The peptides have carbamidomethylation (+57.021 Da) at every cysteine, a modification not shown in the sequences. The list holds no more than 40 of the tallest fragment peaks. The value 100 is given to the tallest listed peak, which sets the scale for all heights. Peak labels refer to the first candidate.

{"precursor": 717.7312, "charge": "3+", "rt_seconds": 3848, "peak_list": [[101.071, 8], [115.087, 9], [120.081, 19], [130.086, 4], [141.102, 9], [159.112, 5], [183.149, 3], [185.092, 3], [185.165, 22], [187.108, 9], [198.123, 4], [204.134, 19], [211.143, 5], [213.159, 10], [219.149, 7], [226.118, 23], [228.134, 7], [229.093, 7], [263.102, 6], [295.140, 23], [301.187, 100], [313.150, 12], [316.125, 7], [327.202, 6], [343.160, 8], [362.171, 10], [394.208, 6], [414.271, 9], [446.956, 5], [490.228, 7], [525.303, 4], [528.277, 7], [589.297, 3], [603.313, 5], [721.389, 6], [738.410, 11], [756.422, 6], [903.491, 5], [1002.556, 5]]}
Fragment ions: no assignments
Possible identities: not identified

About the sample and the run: Species sampled: Mus musculus. Recorded for this sample: strain: CD1; material: plasma; extract: heparin-bound fraction; health: normal pancreas. The digesting enzyme was trypsin. Analysis was carried out on Q Exactive.